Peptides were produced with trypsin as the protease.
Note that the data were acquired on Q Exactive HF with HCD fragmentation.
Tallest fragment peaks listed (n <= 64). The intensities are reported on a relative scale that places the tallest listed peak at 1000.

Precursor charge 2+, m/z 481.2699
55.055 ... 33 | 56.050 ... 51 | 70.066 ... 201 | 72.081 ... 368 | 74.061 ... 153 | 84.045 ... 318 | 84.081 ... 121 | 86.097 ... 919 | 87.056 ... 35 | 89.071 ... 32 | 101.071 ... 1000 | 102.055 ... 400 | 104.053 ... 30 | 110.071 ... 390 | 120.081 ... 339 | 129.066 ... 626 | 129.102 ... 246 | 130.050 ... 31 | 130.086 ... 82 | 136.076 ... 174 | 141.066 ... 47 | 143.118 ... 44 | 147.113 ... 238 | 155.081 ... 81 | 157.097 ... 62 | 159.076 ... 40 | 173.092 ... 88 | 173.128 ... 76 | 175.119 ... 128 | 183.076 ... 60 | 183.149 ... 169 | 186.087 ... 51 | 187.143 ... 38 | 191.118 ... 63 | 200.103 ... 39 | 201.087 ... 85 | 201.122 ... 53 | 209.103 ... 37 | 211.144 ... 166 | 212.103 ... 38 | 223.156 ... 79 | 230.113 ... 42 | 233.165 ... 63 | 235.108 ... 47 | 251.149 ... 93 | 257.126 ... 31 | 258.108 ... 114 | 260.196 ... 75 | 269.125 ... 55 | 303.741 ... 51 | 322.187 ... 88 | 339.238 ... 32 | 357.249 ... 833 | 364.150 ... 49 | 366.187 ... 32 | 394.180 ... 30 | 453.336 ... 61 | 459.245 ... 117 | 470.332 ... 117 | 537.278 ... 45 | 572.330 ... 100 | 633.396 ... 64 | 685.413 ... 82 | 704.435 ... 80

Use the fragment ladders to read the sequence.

A neutral mass of 960.525 Da follows from the precursor at m/z 481.2699 with charge 2+.

Take water plus a proton (19.018) as the start and read the y series from the C-terminus:
y1 147.113: +128.095 = K
y2 260.196: +113.083 = L/I
y3 357.249: +97.053 = P
y4 470.332: +113.083 = L/I
y5 633.396: +163.064 = Y
y6 704.435: +71.039 = A
Step from the last y ion to MH+: 257.10 = a mass that would fit A + W, or E + Q

b ions read from the N-terminal end; the starting point is a proton (1.007):
b? 129.066: +128.059 = a mass that would fit Q, or A + G
b? 258.108: +129.042 = E

Combined: {128.059}EAYLPLK. These steps give only the mass of each gap. Any L could be I.

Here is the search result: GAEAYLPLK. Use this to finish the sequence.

- GA: calculated 128.059, observed 128.059
Calculated mass 960.528 Da; observed 960.525 Da.

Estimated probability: 99%
Fragment matches:
ion	m/z
Imm-P	70.066
Imm-E-H2O	84.045
Imm-K-NH3	84.081
Imm-L/I	86.097
a2+	101.071
Imm-E	102.055
b2+	129.066
y1-H2O+	129.102
y1-NH3+	130.086
Imm-Y	136.076
y1+	147.113
internal-AE-CO	173.092
internal-AE-H2O	183.076
internal-LP-CO	183.149
internal-AE	201.087
internal-LP	211.144
a3+	230.113
internal-AY	235.108
b3+	258.108
y2+	260.196
y3-H2O+	339.238
y3+	357.249
internal-EAY	364.150
y4+	470.332
y5+	633.396
y6+	704.435